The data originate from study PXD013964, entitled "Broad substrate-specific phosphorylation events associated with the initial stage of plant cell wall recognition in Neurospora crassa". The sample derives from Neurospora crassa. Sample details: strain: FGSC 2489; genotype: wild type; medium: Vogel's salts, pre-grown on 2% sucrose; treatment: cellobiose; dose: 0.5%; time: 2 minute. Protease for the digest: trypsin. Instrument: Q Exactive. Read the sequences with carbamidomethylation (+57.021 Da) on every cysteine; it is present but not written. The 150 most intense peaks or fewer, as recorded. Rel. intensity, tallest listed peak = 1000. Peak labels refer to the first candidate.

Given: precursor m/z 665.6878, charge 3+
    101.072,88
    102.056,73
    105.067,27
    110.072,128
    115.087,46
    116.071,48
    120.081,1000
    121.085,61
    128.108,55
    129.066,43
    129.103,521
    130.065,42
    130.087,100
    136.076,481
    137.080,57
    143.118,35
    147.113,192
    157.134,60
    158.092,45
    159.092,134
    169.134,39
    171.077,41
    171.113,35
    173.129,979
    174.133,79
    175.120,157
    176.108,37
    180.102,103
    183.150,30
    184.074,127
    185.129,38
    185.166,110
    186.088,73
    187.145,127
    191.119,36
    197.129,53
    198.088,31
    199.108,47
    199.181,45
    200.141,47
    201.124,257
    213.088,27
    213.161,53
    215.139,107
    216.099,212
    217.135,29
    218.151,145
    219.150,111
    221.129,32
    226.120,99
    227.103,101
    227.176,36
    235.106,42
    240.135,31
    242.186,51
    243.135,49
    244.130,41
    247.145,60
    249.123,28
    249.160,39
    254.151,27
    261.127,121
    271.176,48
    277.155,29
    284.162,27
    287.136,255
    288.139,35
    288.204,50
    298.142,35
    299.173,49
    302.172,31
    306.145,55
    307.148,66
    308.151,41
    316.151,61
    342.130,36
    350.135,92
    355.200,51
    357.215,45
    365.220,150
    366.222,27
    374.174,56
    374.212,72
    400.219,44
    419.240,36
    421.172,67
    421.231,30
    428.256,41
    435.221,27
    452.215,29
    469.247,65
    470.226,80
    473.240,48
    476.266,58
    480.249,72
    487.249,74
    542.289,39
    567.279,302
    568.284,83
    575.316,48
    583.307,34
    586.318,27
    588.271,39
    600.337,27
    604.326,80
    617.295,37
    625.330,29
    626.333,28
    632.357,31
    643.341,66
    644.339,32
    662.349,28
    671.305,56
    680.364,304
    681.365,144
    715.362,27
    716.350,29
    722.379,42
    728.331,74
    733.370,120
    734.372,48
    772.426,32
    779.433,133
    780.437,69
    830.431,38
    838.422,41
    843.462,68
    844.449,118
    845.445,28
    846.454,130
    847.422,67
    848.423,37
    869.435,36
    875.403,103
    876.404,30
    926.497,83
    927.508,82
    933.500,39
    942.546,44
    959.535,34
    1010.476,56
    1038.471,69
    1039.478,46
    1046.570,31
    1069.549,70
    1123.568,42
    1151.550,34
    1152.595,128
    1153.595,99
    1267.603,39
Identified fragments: 147.113 = y1 +K, 218.151 = y2 +A, 365.220 = y3 +F, 480.249 = y4 +D, 567.279 = y5 +S, 680.364 = y6 +I, 779.433 = y7 +V, 926.497 = y8 +F, 1152.595 = y10 +PE, 201.124 = b2 +SI, 302.172 = b3 +T, 487.249 = b5 +NA, 600.337 = b6 +L, 843.462 = b8 +KD, 1069.549 = b10 +PE, 129.103 = y1-H2O, 130.087 = y1-NH3, 200.141 = y2-H2O, 662.349 = y6-H2O, 284.162 = b3-H2O, 469.247 = b5-H2O, 470.226 = b5-NH3, 583.307 = b6-NH3, 173.129 = a2, 287.136 = TNA internal, 298.142 = ISD-H2O internal, 299.173 = NAL internal, 316.151 = ISD internal, 342.130 = DPE internal, 350.135 = SDF internal, 357.215 = LKD internal, 374.174 = PEF internal, 400.219 = ITNA internal, 421.172 = SDFA internal, 473.240 = PEFV internal, 102.056 = imm E, 120.081 = imm F, 121.085 = imm F isotope, 174.133 = a2 isotope, 288.139 = TNA internal isotope, 366.222 = y3 isotope, 568.284 = y5 isotope, 681.365 = y6 isotope, 780.437 = y7 isotope, 927.508 = y8 isotope, 1153.595 = y10 isotope
Suggested sequence: SITNALKDPEFVISDFAK
Confidence: 99%
Monoisotopic mass: 1994.0361 Da
Mass error: +2.8 ppm
Protein: Ubiquitin-activating enzyme E1 1 (NCU04370, Q7RWR0)
Position in protein: 284-301
Species: Neurospora crassa
Order not shown by the fragments: S1-I2, N4-A5, K7-D8, P9-E10